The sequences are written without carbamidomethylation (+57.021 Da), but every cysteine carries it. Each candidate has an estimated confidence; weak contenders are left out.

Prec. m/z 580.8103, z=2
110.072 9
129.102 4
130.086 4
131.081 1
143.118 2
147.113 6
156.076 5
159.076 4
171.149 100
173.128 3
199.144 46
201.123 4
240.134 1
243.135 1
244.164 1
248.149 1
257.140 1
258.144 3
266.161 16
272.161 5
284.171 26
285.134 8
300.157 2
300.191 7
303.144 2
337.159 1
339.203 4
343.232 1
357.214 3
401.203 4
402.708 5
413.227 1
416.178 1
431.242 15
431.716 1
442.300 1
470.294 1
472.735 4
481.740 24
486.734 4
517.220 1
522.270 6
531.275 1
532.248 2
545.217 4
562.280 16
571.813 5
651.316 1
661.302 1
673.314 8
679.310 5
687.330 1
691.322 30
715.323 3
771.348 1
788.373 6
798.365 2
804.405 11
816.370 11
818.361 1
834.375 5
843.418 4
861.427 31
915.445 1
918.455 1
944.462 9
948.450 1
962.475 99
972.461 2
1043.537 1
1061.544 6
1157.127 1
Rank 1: VVTGIEMFHK - near certain
Modifications: none; Chemical formula: C53H85N13O14S; Cleavages seen: 9 of 9; Neutral mass: 1159.606 Da; Stretches of unproven order: none
Fragment assignments:
- 110.072: imm H
- 129.102: y1-H2O
- 130.086: y1-NH3
- 131.081: internal-TG-CO
- 147.113: y1
- 159.076: internal-TG
- 171.149: a2
- 173.128: internal-VT-CO
- 199.144: b2
- 201.123: internal-VT
- 240.134: internal-VTG-H2O
- 243.135: internal-IE
- 257.140: internal-FH-CO
- 258.144: internal-VTG
- 266.161: y2-H2O
- 272.161: internal-TGI
- 284.171: y2
- 285.134: internal-FH
- 300.157: internal-GIE
- 300.191: b3
- 337.159: y5-H2O++
- 339.203: b4-H2O
- 357.214: b4
- 401.203: internal-TGIE
- 402.708: y6++
- 413.227: y3-H2O
- 431.242: y3
- 442.300: a5
- 470.294: b5
- 472.735: y8-H2O++
- 481.740: y8++
- 522.270: y9-H2O++
- 531.275: y9++
- 545.217: internal-EMFH
- 562.280: y4
- 673.314: y5-H2O
- 691.322: y5
- 804.405: y6
- 843.418: y7-H2O
- 861.427: y7
- 944.462: y8-H2O
- 962.475: y8
- 1043.537: y9-H2O
- 1061.544: y9

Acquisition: Sample organism: Homo sapiens. Fragmentation | HCD.